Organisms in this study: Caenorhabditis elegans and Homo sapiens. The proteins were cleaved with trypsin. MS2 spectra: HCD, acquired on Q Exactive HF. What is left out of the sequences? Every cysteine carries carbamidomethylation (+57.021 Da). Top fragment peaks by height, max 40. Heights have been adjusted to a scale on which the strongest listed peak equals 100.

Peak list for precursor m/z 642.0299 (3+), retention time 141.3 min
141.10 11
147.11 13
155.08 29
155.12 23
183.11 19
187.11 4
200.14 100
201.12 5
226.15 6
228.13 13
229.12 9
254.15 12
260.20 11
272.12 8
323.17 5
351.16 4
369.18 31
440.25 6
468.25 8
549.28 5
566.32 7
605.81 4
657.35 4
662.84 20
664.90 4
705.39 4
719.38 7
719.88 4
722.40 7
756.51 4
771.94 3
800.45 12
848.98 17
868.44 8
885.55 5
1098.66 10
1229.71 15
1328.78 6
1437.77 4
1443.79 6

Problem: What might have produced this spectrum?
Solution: NIPGVDVMNVERLNLLK
ID confidence: almost certain

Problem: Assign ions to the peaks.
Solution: y1 147.11, int PG 155.08, a2 200.14, int VE-CO 201.12, b2 228.13, int VE 229.12, int PGV 254.15, y2 260.20, int GVD 272.12, int PGVD 369.18, int PGVDV 468.25, y15+++ 566.32, b12++ 662.84, y11++ 664.90, b13++ 719.38, y12++ 722.40, y6 756.51, y13++ 771.94, y14++ 800.45, y15++ 848.98, y7 885.55, y9 1098.66, y10 1229.71, y11 1328.78, b13 1437.77, y12 1443.79